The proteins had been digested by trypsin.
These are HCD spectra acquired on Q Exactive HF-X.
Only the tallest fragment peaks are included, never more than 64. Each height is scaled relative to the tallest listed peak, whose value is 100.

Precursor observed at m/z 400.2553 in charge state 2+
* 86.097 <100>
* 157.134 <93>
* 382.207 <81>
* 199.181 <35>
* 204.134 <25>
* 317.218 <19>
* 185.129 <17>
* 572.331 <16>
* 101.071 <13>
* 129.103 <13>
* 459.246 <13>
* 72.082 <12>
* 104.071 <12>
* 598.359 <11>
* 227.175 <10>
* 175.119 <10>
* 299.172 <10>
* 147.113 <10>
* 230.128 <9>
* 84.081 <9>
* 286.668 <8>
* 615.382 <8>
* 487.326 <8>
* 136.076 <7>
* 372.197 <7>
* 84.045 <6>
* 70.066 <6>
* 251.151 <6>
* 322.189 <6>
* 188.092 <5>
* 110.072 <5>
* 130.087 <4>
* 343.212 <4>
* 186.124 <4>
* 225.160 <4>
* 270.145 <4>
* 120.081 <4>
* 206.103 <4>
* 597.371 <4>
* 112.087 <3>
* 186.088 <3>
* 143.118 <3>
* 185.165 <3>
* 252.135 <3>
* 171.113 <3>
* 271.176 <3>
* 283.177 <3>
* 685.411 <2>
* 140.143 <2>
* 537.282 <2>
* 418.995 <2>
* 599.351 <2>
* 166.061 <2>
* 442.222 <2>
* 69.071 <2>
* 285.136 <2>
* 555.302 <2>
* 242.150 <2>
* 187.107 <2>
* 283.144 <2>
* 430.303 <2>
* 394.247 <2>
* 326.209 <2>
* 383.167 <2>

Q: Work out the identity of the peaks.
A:
84.045	imm(Q-NH3)
84.081	imm(K-NH3)
86.097	imm(L/I)
101.071	imm(Q)
129.103	y1-H2O
130.087	y1-NH3
143.118	internal GI-CO
147.113	y1
157.134	a2
171.113	internal GI
185.129	b2
186.088	internal QG
186.124	y2-H2O
187.107	y2-NH3
199.181	internal IL-CO
204.134	y2
227.175	internal IL
242.150	internal IQ
299.172	internal IQG
317.218	y3
430.303	y4
487.326	y5
598.359	y6-NH3
615.382	y6

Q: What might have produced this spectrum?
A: AIQGILGK [high, 99%]

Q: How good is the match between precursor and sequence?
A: -0.4 ppm, based on a calculated m/z of 400.2554.

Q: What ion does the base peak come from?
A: Peak at m/z 86.097, assigned imm(L/I): the immonium ion of leucine or isoleucine.

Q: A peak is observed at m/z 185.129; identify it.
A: Assignment for m/z 185.129: b2, i.e. the first 2 residues (AI), charge 1+.